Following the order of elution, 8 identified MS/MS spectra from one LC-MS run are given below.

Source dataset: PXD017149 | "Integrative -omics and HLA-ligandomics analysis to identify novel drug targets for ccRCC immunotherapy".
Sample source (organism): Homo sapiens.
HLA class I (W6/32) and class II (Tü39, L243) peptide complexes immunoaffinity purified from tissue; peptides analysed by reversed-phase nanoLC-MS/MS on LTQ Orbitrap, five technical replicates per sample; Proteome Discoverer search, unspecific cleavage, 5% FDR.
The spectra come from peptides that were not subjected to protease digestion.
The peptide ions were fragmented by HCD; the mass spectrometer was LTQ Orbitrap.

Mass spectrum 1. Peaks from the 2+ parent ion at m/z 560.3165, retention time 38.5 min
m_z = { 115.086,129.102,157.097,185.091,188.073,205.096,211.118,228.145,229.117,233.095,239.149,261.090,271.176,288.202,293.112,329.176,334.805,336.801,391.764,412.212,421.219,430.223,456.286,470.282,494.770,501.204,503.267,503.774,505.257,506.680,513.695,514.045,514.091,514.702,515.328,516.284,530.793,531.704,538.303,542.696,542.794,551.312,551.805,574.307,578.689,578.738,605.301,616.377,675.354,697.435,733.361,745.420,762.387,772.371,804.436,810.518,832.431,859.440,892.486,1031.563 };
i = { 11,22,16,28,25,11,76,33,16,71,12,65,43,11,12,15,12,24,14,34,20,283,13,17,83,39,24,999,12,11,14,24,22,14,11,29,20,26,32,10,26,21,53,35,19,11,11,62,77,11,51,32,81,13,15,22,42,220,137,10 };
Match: ARFETQVRL, almost certain
Chemical formula: C49H82N16O14 | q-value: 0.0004 | Protein's organism: Homo sapiens
Assigned peaks:
288.202 → y2
515.328 → y4
616.377 → y5
745.420 → y6
892.486 → y7
228.145 → b2
605.301 → b5
733.361 → b6
832.431 → b7
494.770 → b8²⁺
271.176 → y2-NH3
1031.563 → y8-NH3
516.284 → y8-NH3²⁺
211.118 → b2-NH3
804.436 → a7
551.312 → precursor-H2O²⁺
551.805 → precursor-NH3²⁺

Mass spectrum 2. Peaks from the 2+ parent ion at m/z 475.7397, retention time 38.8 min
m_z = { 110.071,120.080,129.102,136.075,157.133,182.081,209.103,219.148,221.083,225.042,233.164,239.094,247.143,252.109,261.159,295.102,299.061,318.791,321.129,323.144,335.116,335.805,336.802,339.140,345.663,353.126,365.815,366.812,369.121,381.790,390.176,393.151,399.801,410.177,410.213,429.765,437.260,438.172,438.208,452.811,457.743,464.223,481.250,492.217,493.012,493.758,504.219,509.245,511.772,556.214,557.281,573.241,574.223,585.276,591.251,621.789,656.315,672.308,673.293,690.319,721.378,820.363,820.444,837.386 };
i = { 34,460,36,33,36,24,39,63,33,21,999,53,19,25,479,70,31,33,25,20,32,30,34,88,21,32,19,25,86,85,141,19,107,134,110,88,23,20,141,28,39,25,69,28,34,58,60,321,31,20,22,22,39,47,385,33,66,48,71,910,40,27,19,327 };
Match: LFVSNHAY, almost certain
Chemical formula: C45H63N11O12 | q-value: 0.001 | Protein's organism: Homo sapiens
Assigned peaks:
182.081 → y1
390.176 → y3
504.219 → y4
591.251 → y5
690.319 → y6
345.663 → y6²⁺
837.386 → y7
261.159 → b2
573.241 → y5-H2O
574.223 → y5-NH3
672.308 → y6-H2O
673.293 → y6-NH3
820.363 → y7-NH3
233.164 → a2
209.103 → internal-HA
219.148 → internal-FV-CO
247.143 → internal-FV
252.109 → internal-NH
321.129 → internal-SNH-H2O
323.144 → internal-NHA
339.140 → internal-SNH
410.177 → internal-SNHA
438.208 → internal-VSNH
110.071 → H immonium
120.080 → F immonium
136.075 → Y immonium

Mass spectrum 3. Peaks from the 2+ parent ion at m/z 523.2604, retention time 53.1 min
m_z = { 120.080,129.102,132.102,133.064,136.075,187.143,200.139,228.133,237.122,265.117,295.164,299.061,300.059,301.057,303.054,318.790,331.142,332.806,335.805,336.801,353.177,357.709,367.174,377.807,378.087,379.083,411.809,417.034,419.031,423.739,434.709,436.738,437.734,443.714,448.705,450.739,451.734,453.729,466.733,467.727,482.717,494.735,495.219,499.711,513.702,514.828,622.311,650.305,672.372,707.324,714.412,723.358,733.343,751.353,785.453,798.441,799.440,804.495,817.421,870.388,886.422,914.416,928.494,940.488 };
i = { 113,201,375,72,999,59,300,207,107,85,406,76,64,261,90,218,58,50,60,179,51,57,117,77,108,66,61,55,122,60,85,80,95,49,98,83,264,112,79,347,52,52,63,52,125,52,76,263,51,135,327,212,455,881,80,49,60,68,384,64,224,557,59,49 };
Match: GRFGTMTYL, highly likely
Chemical formula: C47H72N12O13S | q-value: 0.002 | Protein's organism: Homo sapiens
Assigned peaks:
132.102 → y1
295.164 → y2
650.305 → b6
751.353 → b7
914.416 → b8
733.343 → b7-H2O
367.174 → b7-H2O²⁺
448.705 → b8-H2O²⁺
622.311 → a6
723.358 → a7
886.422 → a8
237.122 → internal-TY-CO
265.117 → internal-TY
120.080 → F immonium
136.075 → Y immonium

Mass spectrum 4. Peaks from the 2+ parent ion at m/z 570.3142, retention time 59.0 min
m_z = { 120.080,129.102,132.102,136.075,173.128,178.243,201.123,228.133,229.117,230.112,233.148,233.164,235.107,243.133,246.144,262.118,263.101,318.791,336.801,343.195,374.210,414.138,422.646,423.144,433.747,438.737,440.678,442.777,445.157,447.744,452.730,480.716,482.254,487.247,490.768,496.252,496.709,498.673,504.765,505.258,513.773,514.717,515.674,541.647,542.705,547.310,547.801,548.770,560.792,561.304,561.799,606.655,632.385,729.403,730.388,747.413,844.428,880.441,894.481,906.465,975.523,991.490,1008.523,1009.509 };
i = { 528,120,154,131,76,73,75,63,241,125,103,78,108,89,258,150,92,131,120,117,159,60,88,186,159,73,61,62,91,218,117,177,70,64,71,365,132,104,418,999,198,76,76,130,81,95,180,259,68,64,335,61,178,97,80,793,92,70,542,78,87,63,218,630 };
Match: KRFSLDFNL, almost certain
Chemical formula: C53H82N14O14 | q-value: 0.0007
Assigned peaks:
132.102 → y1
246.144 → y2
632.385 → b5
747.413 → b6
374.210 → b6²⁺
894.481 → b7
447.744 → b7²⁺
1008.523 → b8
504.765 → b8²⁺
228.133 → y2-H2O
229.117 → y2-NH3
729.403 → b6-H2O
730.388 → b6-NH3
438.737 → b7-H2O²⁺
991.490 → b8-NH3
496.252 → b8-NH3²⁺
561.304 → precursor-H2O²⁺
561.799 → precursor-NH3²⁺
173.128 → internal-SL-CO
201.123 → internal-SL
235.107 → internal-FS
262.118 → internal-FN
263.101 → internal-DF
120.080 → F immonium

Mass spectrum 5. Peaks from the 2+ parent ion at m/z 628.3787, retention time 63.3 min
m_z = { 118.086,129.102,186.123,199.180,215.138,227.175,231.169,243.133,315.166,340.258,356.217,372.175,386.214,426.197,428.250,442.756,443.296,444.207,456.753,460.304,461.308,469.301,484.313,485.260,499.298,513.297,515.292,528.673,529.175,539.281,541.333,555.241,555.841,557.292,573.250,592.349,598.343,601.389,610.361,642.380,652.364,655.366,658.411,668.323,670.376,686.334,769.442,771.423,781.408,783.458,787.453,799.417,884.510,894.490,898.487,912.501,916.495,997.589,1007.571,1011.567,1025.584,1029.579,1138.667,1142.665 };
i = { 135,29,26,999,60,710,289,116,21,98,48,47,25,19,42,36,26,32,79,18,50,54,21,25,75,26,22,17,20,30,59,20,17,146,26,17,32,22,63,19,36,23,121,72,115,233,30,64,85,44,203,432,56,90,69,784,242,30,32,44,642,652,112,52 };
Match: IILEEGKEILV, almost certain
Chemical formula: C58H102N12O18 | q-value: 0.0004 | Protein's organism: Homo sapiens
Assigned peaks:
118.086 → y1
231.169 → y2
601.389 → y5
658.411 → y6
787.453 → y7
916.495 → y8
1029.579 → y9
515.292 → y9²⁺
1142.665 → y10
227.175 → b2
340.258 → b3
469.301 → b4
598.343 → b5
655.366 → b6
783.458 → b7
912.501 → b8
456.753 → b8²⁺
1025.584 → b9
513.297 → b9²⁺
1138.667 → b10
769.442 → y7-H2O
898.487 → y8-H2O
1011.567 → y9-H2O
894.490 → b8-H2O
1007.571 → b9-H2O
199.180 → a2
884.510 → a8
997.589 → a9
186.123 → internal-GK
215.138 → internal-LE-CO
243.133 → internal-LE
315.166 → internal-EGK
356.217 → internal-ILE
372.175 → internal-LEE
428.250 → internal-GKEI
444.207 → internal-EEGK
484.313 → internal-KEIL
485.260 → internal-ILEE

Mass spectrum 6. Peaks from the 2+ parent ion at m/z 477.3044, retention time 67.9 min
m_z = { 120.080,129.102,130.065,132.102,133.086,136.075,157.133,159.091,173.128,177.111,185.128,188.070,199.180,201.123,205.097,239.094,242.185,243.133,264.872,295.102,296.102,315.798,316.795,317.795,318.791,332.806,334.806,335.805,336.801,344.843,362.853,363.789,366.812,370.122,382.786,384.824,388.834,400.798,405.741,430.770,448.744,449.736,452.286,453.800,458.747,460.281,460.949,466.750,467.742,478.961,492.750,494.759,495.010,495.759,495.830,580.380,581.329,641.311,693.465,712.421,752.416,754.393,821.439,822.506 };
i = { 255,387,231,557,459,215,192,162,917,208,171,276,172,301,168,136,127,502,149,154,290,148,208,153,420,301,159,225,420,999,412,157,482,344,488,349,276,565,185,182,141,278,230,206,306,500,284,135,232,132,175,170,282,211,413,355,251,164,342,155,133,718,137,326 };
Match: KLPGIALEL, highly likely
Chemical formula: C45H80N10O12 | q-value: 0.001 | Protein's organism: Homo sapiens
Assigned peaks:
132.102 → y1
712.421 → y7
242.185 → b2
580.380 → b6
693.465 → b7
822.506 → b8
243.133 → y2-H2O

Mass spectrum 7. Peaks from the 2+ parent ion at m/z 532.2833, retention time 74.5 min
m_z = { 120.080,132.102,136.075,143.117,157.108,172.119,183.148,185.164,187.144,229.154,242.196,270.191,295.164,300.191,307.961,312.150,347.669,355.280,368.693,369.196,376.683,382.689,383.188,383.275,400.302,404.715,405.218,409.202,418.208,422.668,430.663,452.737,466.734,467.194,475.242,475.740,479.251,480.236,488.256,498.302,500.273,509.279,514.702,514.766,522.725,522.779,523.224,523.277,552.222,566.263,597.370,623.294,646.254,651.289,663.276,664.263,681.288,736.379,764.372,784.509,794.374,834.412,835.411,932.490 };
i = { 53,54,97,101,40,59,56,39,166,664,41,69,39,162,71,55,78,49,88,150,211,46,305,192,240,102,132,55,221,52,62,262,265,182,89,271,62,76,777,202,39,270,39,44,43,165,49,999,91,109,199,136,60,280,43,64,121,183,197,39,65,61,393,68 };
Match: RIMEFSAPL, highly likely
Chemical formula: C48H78N12O13S | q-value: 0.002 | Protein's organism: Homo sapiens
Assigned peaks:
132.102 → y1
229.154 → y2
300.191 → y3
794.374 → y7
270.191 → b2
764.372 → b6
382.689 → b6²⁺
835.411 → b7
418.208 → b7²⁺
466.734 → b8²⁺
409.202 → b7-H2O²⁺
242.196 → a2
736.379 → a6
523.277 → precursor-H2O²⁺
120.080 → F immonium

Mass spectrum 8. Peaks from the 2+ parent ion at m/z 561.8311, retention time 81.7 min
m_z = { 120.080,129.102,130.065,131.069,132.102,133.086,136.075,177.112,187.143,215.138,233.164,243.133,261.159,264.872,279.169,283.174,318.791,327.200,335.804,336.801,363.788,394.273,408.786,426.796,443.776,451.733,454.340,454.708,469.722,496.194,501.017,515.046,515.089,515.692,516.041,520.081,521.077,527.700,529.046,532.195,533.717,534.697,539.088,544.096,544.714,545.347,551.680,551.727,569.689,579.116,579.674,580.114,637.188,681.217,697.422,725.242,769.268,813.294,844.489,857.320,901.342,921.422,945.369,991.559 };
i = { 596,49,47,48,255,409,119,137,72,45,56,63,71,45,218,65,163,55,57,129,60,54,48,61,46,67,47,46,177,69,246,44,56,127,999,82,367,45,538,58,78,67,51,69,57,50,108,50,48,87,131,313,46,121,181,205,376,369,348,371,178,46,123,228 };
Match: KLLVQDFFL, almost certain
Chemical formula: C56H87N11O13 | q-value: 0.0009 | Protein's organism: Homo sapiens
Assigned peaks:
132.102 → y1
279.169 → y2
454.340 → b4
697.422 → b6
844.489 → b7
991.559 → b8
261.159 → y2-H2O
120.080 → F immonium